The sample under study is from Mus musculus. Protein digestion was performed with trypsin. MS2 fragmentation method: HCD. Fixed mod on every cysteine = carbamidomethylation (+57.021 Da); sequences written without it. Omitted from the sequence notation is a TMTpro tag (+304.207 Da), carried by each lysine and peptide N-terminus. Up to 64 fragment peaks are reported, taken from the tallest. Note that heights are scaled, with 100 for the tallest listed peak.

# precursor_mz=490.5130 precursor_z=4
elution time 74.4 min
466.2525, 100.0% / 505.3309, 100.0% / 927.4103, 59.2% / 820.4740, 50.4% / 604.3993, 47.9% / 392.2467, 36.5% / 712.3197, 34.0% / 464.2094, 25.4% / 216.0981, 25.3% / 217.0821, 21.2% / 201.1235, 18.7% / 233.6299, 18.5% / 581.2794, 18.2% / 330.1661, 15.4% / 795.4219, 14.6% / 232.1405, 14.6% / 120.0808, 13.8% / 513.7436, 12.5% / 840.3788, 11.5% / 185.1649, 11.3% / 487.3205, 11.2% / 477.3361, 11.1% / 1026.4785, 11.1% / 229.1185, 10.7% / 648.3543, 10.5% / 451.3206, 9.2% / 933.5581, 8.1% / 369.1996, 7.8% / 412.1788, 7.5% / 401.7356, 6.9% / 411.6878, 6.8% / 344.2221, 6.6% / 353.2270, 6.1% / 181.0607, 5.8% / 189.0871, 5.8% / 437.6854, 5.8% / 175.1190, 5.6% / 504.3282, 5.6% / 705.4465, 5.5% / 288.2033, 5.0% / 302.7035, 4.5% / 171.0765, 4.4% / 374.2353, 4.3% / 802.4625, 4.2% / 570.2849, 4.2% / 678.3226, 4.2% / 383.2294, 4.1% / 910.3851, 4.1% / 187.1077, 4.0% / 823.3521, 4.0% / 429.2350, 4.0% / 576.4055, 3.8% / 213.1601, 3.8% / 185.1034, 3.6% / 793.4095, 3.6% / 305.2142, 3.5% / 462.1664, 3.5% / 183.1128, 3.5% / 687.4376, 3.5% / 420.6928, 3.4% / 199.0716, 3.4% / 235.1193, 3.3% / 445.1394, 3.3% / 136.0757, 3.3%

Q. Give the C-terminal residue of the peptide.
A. R (arginine).

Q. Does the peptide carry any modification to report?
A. None to report.

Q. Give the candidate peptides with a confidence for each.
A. SIVTDLVSQMDPHGR (confidence 99%)

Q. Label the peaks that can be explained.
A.
- 175.1190: y1
- 232.1405: y2
- 369.1996: y3
- 185.1034: y3(2+)
- 466.2525: y4
- 233.6299: y4(2+)
- 581.2794: y5
- 712.3197: y6
- 840.3788: y7
- 420.6928: y7(2+)
- 927.4103: y8
- 464.2094: y8(2+)
- 1026.4785: y9
- 513.7436: y9(2+)
- 570.2849: y10(2+)
- 678.3226: y12(2+)
- 392.2467: b1
- 505.3309: b2
- 604.3993: b3
- 705.4465: b4
- 820.4740: b5
- 933.5581: b6
- 823.3521: y7-NH3
- 411.6878: y7-H2O(2+)
- 412.1788: y7-NH3(2+)
- 910.3851: y8-NH3
- 487.3205: b2-H2O
- 687.4376: b4-H2O
- 802.4625: b5-H2O
- 477.3361: a2
- 576.4055: a3
- 183.1128: VT-H2O internal
- 185.1649: IV-CO internal
- 187.1077: VS internal
- 189.0871: TD-CO internal
- 199.0716: TD-H2O internal
- 201.1235: VT internal
- 213.1601: IV internal
- 216.0981: SQ internal
- 217.0821: TD internal
- 229.1185: DL internal
- 235.1193: PH internal
- 330.1661: TDL internal
- 429.2350: IVTD internal
- 462.1664: SQMD internal
- 305.2142: tag ion